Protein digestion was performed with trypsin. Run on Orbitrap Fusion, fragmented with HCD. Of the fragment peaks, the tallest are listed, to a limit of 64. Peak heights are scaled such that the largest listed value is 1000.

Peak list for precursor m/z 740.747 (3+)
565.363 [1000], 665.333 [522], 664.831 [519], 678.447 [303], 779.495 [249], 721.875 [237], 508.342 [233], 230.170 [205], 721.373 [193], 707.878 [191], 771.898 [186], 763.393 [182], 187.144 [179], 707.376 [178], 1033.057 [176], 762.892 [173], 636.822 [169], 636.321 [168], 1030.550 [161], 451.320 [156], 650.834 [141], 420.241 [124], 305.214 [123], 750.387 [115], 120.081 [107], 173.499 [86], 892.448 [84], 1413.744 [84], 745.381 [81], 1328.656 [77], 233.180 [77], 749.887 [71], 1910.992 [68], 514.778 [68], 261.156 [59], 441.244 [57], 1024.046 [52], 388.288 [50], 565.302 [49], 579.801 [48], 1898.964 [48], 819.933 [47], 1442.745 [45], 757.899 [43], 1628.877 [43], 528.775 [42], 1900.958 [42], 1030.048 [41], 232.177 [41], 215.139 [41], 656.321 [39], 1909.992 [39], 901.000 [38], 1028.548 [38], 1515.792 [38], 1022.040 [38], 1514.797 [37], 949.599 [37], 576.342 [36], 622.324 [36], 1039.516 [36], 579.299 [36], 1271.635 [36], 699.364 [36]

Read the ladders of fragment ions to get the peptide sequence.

From precursor m/z 740.747 and charge 3+, the neutral mass comes to 2219.219 Da.

Beginning at water plus a proton (19.018), read the y ions from the C-terminus:
y1 451.320: +432.302 = K(+304.21)
y2 508.342: +57.022 = G
y3 565.363: +57.021 = G
y4 678.447: +113.084 = L/I
y5 779.495: +101.048 = T
y7 949.599: +170.104 = possibly A + V, or G + L/I
From the final y ion to the full peptide (MH+): 1270.63 = residues left unassigned

From the N-terminus, the b series, with one proton (1.007) as its origin:
b1 420.241: +419.234 = D with the terminal +304.21
b2 576.342: +156.101 = R
b 1271.635: +695.293 = residues left unassigned
b 1328.656: +57.021 = G

From b 1328.656, y 779.495 and the neutral mass: 113.08 = L/I

Result: (tmtpro)-DR[695.293 Da]GLTLGGK(tmtpro), incomplete where a mass is shown. I and L are not distinguished.

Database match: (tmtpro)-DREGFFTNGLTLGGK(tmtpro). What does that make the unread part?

695.293 Da is EGFFTN, whose residues add up to 695.291.
Whole peptide: calculated 2219.220 Da, measured 2219.219.

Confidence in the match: high, 99%
Fragment annotation: 451.320 (y1), 508.342 (y2), 565.363 (y3), 678.447 (y4), 779.495 (y5), 949.599 (y7), 901.000 (y14^2), 420.241 (b1), 576.342 (b2), 528.775 (b6^2), 579.299 (b7^2), 1271.635 (b8), 636.321 (b8^2), 1328.656 (b9), 664.831 (b9^2), 721.373 (b10^2), 771.898 (b11^2), 745.381 (b4-NH3), 892.448 (b5-NH3), 1039.516 (b6-NH3), 656.321 (b9-NH3^2), 762.892 (b11-H2O^2), 819.933 (b12-NH3^2), 187.144 (internal-LT-CO), 215.139 (internal-LT), 120.081 (immonium F), 305.214 (cleaved tag), 579.801 (b7^2+i), 636.822 (b8^2+i), 665.333 (b9^2+i), 721.875 (b10^2+i), 763.393 (b11-H2O^2+i)